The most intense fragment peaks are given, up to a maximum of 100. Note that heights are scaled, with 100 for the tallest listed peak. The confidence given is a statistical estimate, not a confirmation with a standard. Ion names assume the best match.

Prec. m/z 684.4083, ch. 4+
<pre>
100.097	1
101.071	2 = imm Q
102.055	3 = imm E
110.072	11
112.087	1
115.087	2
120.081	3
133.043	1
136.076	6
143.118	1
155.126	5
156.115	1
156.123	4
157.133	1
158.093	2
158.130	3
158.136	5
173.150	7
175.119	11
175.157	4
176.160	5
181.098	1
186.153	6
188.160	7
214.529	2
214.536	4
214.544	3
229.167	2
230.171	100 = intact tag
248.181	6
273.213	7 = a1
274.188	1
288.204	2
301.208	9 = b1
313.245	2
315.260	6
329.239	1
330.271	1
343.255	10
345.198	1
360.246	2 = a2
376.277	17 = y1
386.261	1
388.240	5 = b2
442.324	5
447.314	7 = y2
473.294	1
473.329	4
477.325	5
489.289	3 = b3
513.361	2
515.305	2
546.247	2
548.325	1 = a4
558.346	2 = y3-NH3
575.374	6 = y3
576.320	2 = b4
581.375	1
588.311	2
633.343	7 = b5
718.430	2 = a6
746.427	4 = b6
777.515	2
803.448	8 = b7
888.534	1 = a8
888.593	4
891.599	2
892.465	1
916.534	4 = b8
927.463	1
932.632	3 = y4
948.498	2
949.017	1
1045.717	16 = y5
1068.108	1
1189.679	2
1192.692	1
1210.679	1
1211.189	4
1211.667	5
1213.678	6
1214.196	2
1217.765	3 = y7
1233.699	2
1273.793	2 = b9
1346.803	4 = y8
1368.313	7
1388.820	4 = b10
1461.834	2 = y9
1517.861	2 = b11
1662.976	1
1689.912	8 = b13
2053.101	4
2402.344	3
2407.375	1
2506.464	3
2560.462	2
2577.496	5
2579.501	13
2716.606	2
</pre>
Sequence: (+229.16)-ASTSGLGIK(+229.16)DEGDIK(+229.16)QAK(+229.16)
Confidence in the match: secure
Lower-ranked matches: none in contention
Molecular formula: C108[13C]16H212N26[15N]4O37
Calculated mass: 2733.6048 Da
Matched intensity: 50%
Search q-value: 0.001
Taxon: Homo sapiens
Order taken from the database: G12-D13

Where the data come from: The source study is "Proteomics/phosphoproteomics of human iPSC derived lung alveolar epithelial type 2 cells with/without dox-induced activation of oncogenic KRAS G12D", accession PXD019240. Source species: Homo sapiens. Sample conditions: strain: iPSC line with NKX2-1 GFP and SFTPC tdTomato reporters; material: iPSC-derived alveolar epithelial type 2 cells; genotype: doxycycline-inducible KRAS G12D in AAVS1; extract: whole proteome; tmt mix: doxycycline vs vehicle. For digestion, trypsin was used. Data were collected on Q Exactive HF-X. Note that fragments of known charge are reported as if singly charged.